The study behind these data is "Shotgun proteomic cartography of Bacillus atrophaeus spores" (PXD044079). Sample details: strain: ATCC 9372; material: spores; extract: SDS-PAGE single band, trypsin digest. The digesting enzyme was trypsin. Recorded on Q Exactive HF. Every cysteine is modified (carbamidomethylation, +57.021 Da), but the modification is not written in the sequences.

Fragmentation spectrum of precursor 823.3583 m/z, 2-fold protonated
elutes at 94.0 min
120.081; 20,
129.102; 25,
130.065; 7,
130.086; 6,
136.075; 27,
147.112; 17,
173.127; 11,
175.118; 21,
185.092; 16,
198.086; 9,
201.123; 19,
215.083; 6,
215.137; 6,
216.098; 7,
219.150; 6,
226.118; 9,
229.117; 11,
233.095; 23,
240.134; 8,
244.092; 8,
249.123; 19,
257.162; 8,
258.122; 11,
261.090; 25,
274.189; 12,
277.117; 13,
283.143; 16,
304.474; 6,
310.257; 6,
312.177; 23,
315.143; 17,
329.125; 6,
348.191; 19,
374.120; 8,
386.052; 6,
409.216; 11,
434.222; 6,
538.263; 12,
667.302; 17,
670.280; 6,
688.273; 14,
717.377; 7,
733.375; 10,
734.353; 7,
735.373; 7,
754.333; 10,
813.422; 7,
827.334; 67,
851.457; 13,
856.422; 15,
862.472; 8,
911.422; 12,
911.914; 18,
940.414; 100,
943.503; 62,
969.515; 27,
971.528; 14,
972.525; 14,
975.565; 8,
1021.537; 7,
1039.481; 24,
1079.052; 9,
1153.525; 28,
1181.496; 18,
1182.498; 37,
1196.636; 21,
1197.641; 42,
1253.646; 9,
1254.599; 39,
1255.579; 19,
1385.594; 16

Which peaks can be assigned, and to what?
175.118 [y1 +R], 409.216 [y3 +SF], 538.263 [y4 +E], 667.302 [y5 +E], 827.334 [y6 +C], 940.414 [y7 +I], 1039.481 [y8 +V], 1153.525 [y9 +N], 261.090 [b2 +EM], 374.120 [b3-H2O], 688.273 [b6-H2O], 233.095 [a2], 120.081 [imm F]

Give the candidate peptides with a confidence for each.
EMMTNVICEESFR (confidence 99%)